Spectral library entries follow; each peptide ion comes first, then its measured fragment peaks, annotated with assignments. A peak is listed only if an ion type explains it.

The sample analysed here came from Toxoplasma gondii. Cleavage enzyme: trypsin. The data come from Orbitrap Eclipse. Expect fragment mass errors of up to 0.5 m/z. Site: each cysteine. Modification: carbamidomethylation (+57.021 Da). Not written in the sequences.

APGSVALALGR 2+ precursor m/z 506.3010
86.02	100.0% imm L/I
141.15	19.2% a2
169.14	21.0% b2
175.09	59.8% y1
226.14	19.5% b3
313.12	28.4% b4
416.24	29.2% y4
471.05	73.8% y10++
497.48	27.4% precursor-H2O++
529.15	71.3% y5
600.42	77.4% y6
699.54	24.5% y7
786.67	20.0% y8
843.61	46.2% y9
844.68	27.5% y9 M+1
Confidence: very strong

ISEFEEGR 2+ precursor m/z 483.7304
120.11	12.9% imm F
158.11	6.3% y1-NH3
173.18	36.3% a2
175.08	20.5% y1
183.10	12.8% b2-H2O
201.13	20.0% b2
232.19	22.6% y2
312.13	9.4% b3-H2O
344.25	4.8% y3-NH3
361.22	22.9% y3
472.27	4.6% y4-H2O
490.25	22.4% y4
491.21	8.7% y4 M+1
637.38	53.9% y5
638.36	20.7% y5 M+1
748.39	9.5% y6-H2O
766.44	53.5% y6
767.39	28.4% y6 M+1
835.42	9.6% y7-H2O
853.46	100.0% y7
854.48	60.5% y7 M+1
Confidence: very strong

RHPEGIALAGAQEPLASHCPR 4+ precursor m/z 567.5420
129.18	23.5% a1
175.17	45.3% y1
272.16	22.4% y2
381.38	100.0% b7++
469.40	55.4% y8++
473.54	18.8% b9++
577.39	33.7% b5
639.31	19.1% y5-NH3
662.06	59.6% y12++
697.49	48.0% y13++
727.45	27.4% y6
761.51	84.7% b7
762.60	38.3% b7 M+1
937.68	47.2% y8
Confidence: very strong

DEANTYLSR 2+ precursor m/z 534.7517
86.07	63.8% imm L/I
136.01	50.6% imm Y
175.13	95.2% y1
217.14	93.6% a2
245.11	100.0% b2
262.13	20.5% y2
375.30	27.3% y3
503.26	18.5% a5
525.47	34.5% precursor-H2O++
538.29	34.9% y4
639.42	47.4% y5
753.36	49.9% y6
754.43	30.9% y6 M+1
824.45	77.6% y7
825.52	38.6% y7 M+1
Confidence: very strong

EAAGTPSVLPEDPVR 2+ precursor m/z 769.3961
173.15	6.8% a2
175.12	10.0% y1
201.09	13.4% b2
254.18	10.6% b3-H2O
311.12	7.9% b4-H2O
329.16	8.1% b4
353.26	6.8% y3-H2O
371.33	43.4% y3
372.19	9.1% y3 M+1
412.18	19.6% b5-H2O
554.82	15.2% y10++
596.34	8.7% b7-H2O
712.42	55.2% y6
760.67	10.7% precursor-H2O++
825.47	23.0% y7
826.55	18.2% b9
924.71	17.0% y8
1011.64	8.0% y9
1108.71	100.0% y10
1109.73	75.0% y10 M+1
Confidence: very strong